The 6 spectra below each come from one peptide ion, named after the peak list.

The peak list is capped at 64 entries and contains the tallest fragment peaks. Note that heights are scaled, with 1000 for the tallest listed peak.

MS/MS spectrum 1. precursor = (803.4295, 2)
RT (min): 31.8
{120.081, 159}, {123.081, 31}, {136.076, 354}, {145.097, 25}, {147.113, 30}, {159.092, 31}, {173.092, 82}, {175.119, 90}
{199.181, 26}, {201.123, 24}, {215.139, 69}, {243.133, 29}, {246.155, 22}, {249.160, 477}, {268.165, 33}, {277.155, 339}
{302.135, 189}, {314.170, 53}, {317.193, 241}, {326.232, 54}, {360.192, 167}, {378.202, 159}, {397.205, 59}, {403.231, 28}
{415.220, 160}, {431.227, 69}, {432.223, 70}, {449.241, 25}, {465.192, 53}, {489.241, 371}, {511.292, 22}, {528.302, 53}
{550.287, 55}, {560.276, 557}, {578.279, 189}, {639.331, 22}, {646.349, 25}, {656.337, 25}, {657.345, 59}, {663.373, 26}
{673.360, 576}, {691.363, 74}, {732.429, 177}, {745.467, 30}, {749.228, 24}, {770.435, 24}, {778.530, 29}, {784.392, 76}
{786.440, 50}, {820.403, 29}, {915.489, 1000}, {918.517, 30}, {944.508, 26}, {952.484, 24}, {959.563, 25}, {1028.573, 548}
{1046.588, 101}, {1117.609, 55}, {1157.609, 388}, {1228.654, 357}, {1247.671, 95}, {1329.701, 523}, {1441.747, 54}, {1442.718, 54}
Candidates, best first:
  YLTAEILELAGN(deam)AAR | 0.99
Theoretical neutral mass: 1604.8410 Da
Intensity explained: 85%
Order not shown by the fragments: Y1-L2, L7-E8
Annotation: 175.12 (y_1 +R) | 246.16 (y_2 +A) | 317.19 (y_3 +A) | 432.22 (y_4 +N(deam)) | 489.24 (y_5 +G) | 560.28 (y_6 +A) | 673.36 (y_7 +L) | 915.49 (y_9 +LE) | 1028.57 (y_10 +I) | 1157.61 (y_11 +E) | 1228.65 (y_12 +A) | 1329.70 (y_13 +T) | 277.16 (b_2 +YL) | 378.20 (b_3 +T) | 449.24 (b_4 +A) | 578.28 (b_5 +E) | 691.36 (b_6 +I) | 1046.59 (b_9 +LEL) | 1117.61 (b_10 +A) | 656.34 (y_7-NH3) | 784.39 (y_8-H2O) | 360.19 (b_3-H2O) | 431.23 (b_4-H2O) | 786.44 (b_7-H2O) | 249.16 (a_2) | 550.29 (a_5) | 663.37 (a_6) | 145.10 (int(TA-CO)) | 173.09 (int(TA)) | 215.14 (int(LT)) | 243.13 (int(EI)) | 302.14 (int(TAE)) | 314.17 (int(AEI)) | 415.22 (int(LTAE)) | 136.08 (Y immonium)

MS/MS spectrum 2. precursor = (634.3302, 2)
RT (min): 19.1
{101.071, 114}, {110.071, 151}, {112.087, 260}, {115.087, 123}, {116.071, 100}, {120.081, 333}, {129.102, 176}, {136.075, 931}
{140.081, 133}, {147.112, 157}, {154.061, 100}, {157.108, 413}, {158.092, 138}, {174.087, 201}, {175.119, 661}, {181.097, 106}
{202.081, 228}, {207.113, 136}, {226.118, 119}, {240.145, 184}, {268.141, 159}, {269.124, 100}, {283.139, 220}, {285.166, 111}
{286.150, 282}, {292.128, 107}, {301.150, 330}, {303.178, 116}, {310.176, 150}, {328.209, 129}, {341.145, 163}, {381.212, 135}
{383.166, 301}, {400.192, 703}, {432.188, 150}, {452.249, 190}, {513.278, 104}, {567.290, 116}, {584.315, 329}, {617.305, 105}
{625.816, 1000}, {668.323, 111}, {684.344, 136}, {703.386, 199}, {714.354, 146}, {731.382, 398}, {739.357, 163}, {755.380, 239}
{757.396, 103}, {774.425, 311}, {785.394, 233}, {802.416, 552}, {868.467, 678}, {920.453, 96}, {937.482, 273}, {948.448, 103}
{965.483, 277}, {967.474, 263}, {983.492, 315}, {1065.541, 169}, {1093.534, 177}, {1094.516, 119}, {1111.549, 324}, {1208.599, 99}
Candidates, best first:
  RQDIAFAYQR | 0.99
Theoretical neutral mass: 1266.6469 Da
Intensity explained: 71%
Order not shown by the fragments: none
Annotation: 175.12 (y_1 +R) | 303.18 (y_2 +Q) | 684.34 (y_5 +FAY) | 755.38 (y_6 +A) | 868.47 (y_7 +I) | 983.49 (y_8 +D) | 1111.55 (y_9 +Q) | 285.17 (b_2 +RQ) | 400.19 (b_3 +D) | 513.28 (b_4 +I) | 584.32 (b_5 +A) | 731.38 (b_6 +F) | 802.42 (b_7 +A) | 965.48 (b_8 +Y) | 1093.53 (b_9 +Q) | 157.11 (y_1-H2O) | 158.09 (y_1-NH3) | 286.15 (y_2-NH3) | 1094.52 (y_9-NH3) | 268.14 (b_2-NH3) | 383.17 (b_3-NH3) | 567.29 (b_5-NH3) | 714.35 (b_6-NH3) | 785.39 (b_7-NH3) | 948.45 (b_8-NH3) | 703.39 (a_6) | 774.43 (a_7) | 937.48 (a_8) | 1065.54 (a_9) | 625.82 (prec-NH3²⁺) | 292.13 (int(YQ)) | 101.07 (Q immonium) | 112.09 (R-NH3 immonium) | 120.08 (F immonium) | 136.08 (Y immonium)

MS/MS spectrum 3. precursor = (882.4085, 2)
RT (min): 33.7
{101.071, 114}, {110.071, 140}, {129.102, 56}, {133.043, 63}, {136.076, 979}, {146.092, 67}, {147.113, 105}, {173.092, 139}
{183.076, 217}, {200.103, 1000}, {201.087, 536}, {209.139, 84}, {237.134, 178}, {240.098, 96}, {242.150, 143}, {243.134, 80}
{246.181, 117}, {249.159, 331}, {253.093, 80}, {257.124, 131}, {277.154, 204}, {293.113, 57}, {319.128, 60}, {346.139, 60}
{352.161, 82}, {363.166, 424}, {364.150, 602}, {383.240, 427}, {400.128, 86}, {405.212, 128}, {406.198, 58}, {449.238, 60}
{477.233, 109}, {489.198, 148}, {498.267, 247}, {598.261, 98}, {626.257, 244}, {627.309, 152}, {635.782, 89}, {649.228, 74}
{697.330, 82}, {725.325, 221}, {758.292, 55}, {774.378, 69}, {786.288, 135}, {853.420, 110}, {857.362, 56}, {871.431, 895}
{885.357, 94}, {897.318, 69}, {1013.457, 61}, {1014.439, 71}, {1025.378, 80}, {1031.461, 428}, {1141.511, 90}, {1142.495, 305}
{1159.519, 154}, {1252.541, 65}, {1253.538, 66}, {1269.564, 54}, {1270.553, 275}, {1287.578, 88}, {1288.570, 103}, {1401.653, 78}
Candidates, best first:
  AQ(deam)YLQQC(cam)PFEDHVK | 0.95
Theoretical neutral mass: 1762.7985 Da
Intensity explained: 76%
Order not shown by the fragments: A1-Q2
Annotation: 147.11 (y_1 +K) | 246.18 (y_2 +V) | 383.24 (y_3 +H) | 498.27 (y_4 +D) | 627.31 (y_5 +E) | 774.38 (y_6 +F) | 871.43 (y_7 +P) | 1031.46 (y_8 +C(cam)) | 1159.52 (y_9 +Q) | 1287.58 (y_10 +Q) | 201.09 (b_2 +AQ(deam)) | 364.15 (b_3 +Y) | 477.23 (b_4 +L) | 129.10 (y_1-H2O) | 853.42 (y_7-H2O) | 1013.46 (y_8-H2O) | 1014.44 (y_8-NH3) | 1141.51 (y_9-H2O) | 1142.50 (y_9-NH3) | 1269.56 (y_10-H2O) | 1270.55 (y_10-NH3) | 635.78 (y_10-NH3²⁺) | 183.08 (b_2-H2O) | 346.14 (b_3-H2O) | 173.09 (a_2) | 449.24 (a_4) | 209.14 (int(HV-CO)) | 237.13 (int(HV)) | 242.15 (int(LQ)) | 249.16 (int(YL-CO)) | 253.09 (int(DH)) | 257.12 (int(QQ)) | 277.15 (int(YL)) | 293.11 (int(Q(deam)Y)) | 352.16 (int(DHV)) | 405.21 (int(YLQ)) | 406.20 (int(Q(deam)YL)) | 489.20 (int(PFED)) | 626.26 (int(PFEDH)) | 725.33 (int(PFEDHV)) | 101.07 (Q immonium) | 110.07 (H immonium) | 133.04 (C(cam) immonium) | 136.08 (Y immonium)

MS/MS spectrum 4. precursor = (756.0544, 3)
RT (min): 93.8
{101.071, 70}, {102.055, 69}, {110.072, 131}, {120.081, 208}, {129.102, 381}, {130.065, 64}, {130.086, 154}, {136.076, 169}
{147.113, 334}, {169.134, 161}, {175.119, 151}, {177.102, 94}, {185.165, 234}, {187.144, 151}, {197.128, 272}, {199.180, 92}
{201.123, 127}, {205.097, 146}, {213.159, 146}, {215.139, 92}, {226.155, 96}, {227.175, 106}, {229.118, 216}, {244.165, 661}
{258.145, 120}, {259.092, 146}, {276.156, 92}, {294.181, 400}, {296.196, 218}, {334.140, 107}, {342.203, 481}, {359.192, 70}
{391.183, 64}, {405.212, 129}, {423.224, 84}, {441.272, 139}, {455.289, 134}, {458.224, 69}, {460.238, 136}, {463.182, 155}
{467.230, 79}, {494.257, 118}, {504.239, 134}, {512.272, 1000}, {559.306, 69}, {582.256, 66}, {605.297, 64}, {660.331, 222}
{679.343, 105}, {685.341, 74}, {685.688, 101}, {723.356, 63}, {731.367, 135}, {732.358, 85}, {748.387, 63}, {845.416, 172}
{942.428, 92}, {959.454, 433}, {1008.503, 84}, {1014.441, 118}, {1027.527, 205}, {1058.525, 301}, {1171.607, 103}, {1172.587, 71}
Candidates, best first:
  (ac)-VDHFGRLDILVNNAGVNNEK | 0.90
Theoretical neutral mass: 2265.1502 Da
Intensity explained: 38%
Order not shown by the fragments: V1-I9, G15-V16
Annotation: 147.11 (y_1 +K) | 276.16 (y_2 +E) | 504.24 (y_4 +NN) | 660.33 (y_6 +GV) | 731.37 (y_7 +A) | 845.42 (y_8 +N) | 959.45 (y_9 +N) | 1058.53 (y_10 +V) | 1171.61 (y_11 +L) | 129.10 (y_1-H2O) | 130.09 (y_1-NH3) | 258.15 (y_2-H2O) | 942.43 (y_9-NH3) | 748.39 (y_14-NH3²⁺) | 229.12 (a_2) | 342.20 (int(LDI)) | 441.27 (int(DILV)) | 455.29 (int(LDIL)) | 102.06 (E immonium) | 110.07 (H immonium) | 120.08 (F immonium)

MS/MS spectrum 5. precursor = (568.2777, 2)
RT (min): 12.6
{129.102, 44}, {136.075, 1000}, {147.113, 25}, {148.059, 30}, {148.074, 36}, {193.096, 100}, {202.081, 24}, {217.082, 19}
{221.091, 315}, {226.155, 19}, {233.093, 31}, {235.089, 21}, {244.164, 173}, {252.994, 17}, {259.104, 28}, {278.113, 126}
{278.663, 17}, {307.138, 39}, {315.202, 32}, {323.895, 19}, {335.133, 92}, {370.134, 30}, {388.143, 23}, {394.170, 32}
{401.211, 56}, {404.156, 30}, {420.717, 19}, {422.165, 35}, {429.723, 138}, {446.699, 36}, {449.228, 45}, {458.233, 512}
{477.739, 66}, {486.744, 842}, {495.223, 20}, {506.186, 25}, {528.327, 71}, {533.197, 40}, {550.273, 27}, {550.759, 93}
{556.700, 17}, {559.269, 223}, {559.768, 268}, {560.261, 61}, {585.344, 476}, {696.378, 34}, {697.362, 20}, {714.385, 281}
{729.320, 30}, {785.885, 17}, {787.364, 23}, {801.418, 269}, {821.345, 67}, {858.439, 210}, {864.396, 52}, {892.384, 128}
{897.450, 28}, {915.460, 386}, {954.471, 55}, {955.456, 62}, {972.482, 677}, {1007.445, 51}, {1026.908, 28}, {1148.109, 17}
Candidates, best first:
  YGGGSEGGRAPK | 0.99
Theoretical neutral mass: 1134.5418 Da
Intensity explained: 92%
Order not shown by the fragments: G8-R9
Annotation: 147.11 (y_1 +K) | 244.16 (y_2 +P) | 315.20 (y_3 +A) | 528.33 (y_5 +GR) | 585.34 (y_6 +G) | 714.39 (y_7 +E) | 801.42 (y_8 +S) | 401.21 (y_8²⁺) | 858.44 (y_9 +G) | 429.72 (y_9²⁺) | 915.46 (y_10 +G) | 458.23 (y_10²⁺) | 972.48 (y_11 +G) | 486.74 (y_11²⁺) | 221.09 (b_2 +YG) | 278.11 (b_3 +G) | 335.13 (b_4 +G) | 422.17 (b_5 +S) | 821.35 (b_9) | 892.38 (b_10 +A) | 446.70 (b_10²⁺) | 495.22 (b_11²⁺ +P) | 129.10 (y_1-H2O) | 226.16 (y_2-H2O) | 696.38 (y_7-H2O) | 697.36 (y_7-NH3) | 420.72 (y_9-H2O²⁺) | 897.45 (y_10-H2O) | 449.23 (y_10-H2O²⁺) | 954.47 (y_11-H2O) | 955.46 (y_11-NH3) | 477.74 (y_11-H2O²⁺) | 404.16 (b_5-H2O) | 533.20 (b_6-H2O) | 193.10 (a_2) | 307.14 (a_4) | 394.17 (a_5) | 864.40 (a_10) | 559.27 (prec-H2O²⁺) | 202.08 (int(GGS)) | 217.08 (int(SE)) | 259.10 (int(GGGS)) | 136.08 (Y immonium) | 559.77 (prec-H2O²⁺ 13C)

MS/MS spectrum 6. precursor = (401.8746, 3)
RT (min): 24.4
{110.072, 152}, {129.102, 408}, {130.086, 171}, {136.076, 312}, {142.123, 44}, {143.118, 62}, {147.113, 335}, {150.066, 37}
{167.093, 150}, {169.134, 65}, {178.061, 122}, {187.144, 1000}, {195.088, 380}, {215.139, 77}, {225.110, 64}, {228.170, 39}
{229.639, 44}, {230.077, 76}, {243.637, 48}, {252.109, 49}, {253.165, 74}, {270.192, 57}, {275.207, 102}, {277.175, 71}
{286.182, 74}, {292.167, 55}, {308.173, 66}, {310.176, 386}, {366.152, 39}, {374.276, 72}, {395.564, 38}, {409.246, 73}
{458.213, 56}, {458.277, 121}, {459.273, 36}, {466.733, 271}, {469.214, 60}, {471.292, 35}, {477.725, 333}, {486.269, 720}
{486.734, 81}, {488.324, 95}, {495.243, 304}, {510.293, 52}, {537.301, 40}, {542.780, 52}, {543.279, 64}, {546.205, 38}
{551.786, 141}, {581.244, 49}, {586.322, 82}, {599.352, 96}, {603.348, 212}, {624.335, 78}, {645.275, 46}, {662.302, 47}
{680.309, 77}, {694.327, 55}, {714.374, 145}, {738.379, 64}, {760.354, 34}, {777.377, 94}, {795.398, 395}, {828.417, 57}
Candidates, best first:
  TLGHGNGGTVYK | 0.99
Theoretical neutral mass: 1202.6044 Da
Intensity explained: 59%
Order not shown by the fragments: none
Annotation: 147.11 (y_1 +K) | 310.18 (y_2 +Y) | 409.25 (y_3 +V) | 510.29 (y_4 +T) | 624.34 (y_6 +GG) | 738.38 (y_7 +N) | 795.40 (y_8 +G) | 466.73 (y_9²⁺ +H) | 495.24 (y_10²⁺ +G) | 551.79 (y_11²⁺ +L) | 215.14 (b_2 +TL) | 694.33 (b_8) | 129.10 (y_1-H2O) | 130.09 (y_1-NH3) | 292.17 (y_2-H2O) | 486.73 (y_10-NH3²⁺) | 542.78 (y_11-H2O²⁺) | 187.14 (a_2) | 167.09 (int(GH-CO)) | 195.09 (int(GH)) | 252.11 (int(GHG)) | 308.17 (int(LGH)) | 366.15 (int(GHGN)) | 110.07 (H immonium) | 136.08 (Y immonium) | 543.28 (y_11-H2O²⁺ 13C)

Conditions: Derived from Homo sapiens. Method used for fragmentation: HCD.